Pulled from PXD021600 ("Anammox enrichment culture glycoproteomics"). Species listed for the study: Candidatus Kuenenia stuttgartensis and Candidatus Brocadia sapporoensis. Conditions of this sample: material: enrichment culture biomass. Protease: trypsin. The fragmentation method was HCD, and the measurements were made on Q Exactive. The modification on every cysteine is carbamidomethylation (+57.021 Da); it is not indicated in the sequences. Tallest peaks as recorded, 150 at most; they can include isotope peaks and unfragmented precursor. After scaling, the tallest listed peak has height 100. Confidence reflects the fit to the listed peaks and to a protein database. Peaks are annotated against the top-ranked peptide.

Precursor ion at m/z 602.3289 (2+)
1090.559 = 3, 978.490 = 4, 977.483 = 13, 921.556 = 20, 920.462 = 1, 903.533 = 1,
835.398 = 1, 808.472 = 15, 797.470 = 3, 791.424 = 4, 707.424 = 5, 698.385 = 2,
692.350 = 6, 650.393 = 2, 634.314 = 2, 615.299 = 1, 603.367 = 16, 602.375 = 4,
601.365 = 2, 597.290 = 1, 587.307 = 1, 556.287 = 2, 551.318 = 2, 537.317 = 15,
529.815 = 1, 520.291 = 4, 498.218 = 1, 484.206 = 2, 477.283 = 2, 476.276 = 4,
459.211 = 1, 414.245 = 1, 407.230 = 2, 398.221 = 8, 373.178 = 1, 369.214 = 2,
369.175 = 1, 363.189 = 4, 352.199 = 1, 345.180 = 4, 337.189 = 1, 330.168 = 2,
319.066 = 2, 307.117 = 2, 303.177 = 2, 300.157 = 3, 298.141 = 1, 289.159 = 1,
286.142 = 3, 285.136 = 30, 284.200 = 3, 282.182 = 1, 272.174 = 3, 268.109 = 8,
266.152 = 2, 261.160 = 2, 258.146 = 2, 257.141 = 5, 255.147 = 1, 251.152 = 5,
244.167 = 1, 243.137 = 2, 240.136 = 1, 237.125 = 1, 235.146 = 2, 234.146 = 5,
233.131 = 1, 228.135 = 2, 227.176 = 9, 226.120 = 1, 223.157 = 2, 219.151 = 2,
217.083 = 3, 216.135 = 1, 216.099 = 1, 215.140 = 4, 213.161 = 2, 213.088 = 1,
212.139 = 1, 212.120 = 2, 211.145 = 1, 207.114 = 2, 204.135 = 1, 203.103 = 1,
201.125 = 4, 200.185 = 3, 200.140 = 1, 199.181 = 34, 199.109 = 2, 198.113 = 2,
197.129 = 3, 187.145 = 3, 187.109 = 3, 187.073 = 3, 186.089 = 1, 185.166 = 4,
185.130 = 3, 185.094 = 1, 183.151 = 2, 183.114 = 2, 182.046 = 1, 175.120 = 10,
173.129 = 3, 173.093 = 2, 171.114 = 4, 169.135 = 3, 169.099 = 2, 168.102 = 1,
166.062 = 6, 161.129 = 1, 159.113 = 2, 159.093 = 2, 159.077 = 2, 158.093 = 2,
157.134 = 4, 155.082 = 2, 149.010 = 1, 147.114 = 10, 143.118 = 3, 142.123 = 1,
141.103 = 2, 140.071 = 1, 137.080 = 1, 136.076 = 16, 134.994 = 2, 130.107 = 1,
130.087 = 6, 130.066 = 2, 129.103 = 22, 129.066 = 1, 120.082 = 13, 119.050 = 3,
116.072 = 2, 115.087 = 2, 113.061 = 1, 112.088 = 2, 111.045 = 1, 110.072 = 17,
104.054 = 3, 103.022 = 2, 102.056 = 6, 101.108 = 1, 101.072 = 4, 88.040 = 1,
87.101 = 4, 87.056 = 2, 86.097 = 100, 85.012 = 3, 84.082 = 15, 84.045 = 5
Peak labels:
84.045,immonium E-18
84.082,immonium K-17
86.097,immonium L/I
87.101,immonium L/I M+1
101.108,immonium K
102.056,immonium E
129.103,y1-18
130.087,y1-17
130.107,y1-18 M+1
147.114,y1
199.181,a2
200.185,a2 M+1
216.135,y2-18
227.176,b2
234.146,y2
284.200,b3
286.142,int. GEV
300.157,int. LGE
330.168,int. SEI
345.180,y3-18
363.189,y3
459.211,int. SEIE
476.276,y4
477.283,y4 M+1
587.307,y5-18
692.350,y6
791.424,y7
920.462,y8
977.483,y9
978.490,y9 M+1
1090.559,y10
Proposed sequence: ILGEVSEIESK
Estimated probability: 0.99
Not ruled out: none found
Formula: C52H90N12O20; Theoretical neutral mass: 1202.6394 Da; Mass error: +3.2 ppm; Intensity explained: 41%; Cleavages seen: 9 of 10; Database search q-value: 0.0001; From protein: DNA-directed RNA polymerase subunit beta (rpoB, Q1Q128); Residues: 869-879